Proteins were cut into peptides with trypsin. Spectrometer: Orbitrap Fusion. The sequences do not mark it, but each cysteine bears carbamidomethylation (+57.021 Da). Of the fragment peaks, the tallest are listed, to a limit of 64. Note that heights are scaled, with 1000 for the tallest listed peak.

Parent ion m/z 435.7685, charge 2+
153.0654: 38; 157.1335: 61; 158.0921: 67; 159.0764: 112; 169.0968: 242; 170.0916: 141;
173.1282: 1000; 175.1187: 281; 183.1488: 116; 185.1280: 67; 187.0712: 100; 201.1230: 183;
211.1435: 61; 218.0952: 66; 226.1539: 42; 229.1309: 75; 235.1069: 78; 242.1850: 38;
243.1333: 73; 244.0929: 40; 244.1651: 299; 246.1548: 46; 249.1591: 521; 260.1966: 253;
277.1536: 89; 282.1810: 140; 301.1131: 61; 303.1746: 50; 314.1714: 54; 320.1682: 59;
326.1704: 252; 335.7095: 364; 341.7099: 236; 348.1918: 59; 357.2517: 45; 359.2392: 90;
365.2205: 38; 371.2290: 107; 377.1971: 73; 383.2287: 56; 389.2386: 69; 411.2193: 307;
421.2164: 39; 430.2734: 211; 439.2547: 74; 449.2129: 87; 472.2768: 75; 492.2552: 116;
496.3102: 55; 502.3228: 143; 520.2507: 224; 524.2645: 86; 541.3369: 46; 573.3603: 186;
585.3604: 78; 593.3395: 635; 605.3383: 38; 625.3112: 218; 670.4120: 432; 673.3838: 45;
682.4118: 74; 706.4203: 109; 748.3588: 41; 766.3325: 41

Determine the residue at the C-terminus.
Lysine (K).

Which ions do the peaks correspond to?
260.1966 (y2), 389.2386 (y3), 502.3228 (y4), 573.3603 (y5), 670.4120 (y6), 335.7095 (y6^2), 201.1230 (b2), 242.1850 (y2-H2O), 371.2290 (y3-H2O), 173.1282 (a2), 282.1810 (internal PAI), 314.1714 (internal AIE)

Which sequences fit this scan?
TVPAIELK
Confidence in the match: near certain
Another precursor seems to contribute: ADPLDIPK, charge 2, m/z 434.74; its peaks: 187.0712 (b2), 244.1651 (y2), 357.2517 (y3), 472.2768 (y4), 585.3604 (y5), 682.4118 (y6)